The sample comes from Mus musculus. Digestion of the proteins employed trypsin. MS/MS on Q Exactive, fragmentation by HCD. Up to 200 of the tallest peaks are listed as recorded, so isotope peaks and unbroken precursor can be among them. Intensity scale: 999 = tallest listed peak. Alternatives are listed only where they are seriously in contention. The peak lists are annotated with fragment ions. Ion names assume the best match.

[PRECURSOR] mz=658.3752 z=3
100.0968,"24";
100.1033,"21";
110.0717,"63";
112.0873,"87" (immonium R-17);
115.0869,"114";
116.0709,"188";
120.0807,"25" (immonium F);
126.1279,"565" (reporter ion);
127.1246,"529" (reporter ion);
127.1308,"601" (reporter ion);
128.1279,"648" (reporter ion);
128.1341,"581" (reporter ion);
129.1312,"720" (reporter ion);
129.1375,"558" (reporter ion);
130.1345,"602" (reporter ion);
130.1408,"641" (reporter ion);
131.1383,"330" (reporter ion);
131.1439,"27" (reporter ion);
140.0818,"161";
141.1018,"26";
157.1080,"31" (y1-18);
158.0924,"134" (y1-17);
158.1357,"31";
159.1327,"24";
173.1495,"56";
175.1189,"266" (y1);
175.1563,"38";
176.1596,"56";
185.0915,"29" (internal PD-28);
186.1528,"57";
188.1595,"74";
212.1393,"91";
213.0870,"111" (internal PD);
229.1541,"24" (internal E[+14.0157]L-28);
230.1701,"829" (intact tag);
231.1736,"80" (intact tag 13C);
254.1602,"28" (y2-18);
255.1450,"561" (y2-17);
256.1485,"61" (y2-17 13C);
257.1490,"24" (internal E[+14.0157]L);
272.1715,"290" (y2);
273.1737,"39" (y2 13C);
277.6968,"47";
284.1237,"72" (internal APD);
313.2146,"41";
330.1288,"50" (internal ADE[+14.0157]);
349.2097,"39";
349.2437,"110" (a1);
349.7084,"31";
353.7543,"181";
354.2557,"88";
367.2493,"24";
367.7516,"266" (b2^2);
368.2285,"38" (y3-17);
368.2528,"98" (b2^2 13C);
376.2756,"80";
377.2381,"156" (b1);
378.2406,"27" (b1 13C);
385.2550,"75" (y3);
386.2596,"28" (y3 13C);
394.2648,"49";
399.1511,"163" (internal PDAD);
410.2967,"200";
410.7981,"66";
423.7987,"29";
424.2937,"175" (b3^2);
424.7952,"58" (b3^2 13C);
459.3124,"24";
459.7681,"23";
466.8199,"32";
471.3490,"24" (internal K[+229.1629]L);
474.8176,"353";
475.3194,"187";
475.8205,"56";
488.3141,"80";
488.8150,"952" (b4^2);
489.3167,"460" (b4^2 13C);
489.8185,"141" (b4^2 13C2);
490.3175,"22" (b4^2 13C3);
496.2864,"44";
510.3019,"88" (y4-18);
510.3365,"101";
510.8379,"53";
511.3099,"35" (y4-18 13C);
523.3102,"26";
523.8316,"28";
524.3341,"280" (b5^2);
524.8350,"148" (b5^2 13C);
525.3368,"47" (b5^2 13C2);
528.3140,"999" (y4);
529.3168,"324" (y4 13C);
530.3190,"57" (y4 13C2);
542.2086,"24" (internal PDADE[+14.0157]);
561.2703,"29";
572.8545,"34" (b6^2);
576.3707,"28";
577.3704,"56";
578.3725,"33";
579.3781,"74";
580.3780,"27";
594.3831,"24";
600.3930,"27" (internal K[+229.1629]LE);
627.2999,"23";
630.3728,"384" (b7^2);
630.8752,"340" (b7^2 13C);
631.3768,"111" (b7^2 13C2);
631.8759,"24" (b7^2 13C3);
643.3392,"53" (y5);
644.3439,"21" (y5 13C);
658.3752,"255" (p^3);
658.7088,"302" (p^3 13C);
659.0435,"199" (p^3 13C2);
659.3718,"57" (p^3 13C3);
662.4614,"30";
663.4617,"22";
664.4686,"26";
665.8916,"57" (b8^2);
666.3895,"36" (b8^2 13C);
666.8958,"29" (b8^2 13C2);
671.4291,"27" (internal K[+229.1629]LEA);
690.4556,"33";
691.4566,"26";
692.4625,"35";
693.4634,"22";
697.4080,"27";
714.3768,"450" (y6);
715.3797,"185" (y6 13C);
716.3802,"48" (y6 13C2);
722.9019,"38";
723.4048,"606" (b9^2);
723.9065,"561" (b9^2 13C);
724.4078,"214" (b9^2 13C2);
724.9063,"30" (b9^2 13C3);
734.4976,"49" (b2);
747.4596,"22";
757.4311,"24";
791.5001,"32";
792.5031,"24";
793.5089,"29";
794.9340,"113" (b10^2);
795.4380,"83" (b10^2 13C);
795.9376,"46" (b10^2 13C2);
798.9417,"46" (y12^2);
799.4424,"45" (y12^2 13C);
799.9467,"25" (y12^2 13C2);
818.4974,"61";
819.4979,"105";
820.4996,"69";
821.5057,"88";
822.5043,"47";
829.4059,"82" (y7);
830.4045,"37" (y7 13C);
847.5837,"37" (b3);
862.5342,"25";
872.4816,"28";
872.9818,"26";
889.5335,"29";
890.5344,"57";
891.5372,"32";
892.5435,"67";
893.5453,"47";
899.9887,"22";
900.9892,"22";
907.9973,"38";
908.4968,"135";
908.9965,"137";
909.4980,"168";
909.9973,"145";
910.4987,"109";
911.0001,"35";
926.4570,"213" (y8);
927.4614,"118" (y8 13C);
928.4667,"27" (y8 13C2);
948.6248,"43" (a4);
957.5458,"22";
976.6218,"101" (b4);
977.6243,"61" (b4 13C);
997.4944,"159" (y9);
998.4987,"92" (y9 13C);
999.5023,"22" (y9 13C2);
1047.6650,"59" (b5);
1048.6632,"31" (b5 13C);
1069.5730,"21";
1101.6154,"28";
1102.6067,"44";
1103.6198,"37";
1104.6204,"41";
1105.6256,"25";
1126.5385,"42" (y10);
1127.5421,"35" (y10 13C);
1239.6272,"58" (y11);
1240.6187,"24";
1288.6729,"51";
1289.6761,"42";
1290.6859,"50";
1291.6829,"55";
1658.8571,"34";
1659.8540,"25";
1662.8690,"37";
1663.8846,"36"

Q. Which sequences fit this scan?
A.
  [+229.1629]-FK[+229.1629]LEAPDADE[+14.0157]LPR - 90%

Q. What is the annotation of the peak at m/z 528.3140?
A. It is y4 at m/z 528.3140: the last 4 residues (ELPR), charge 1+.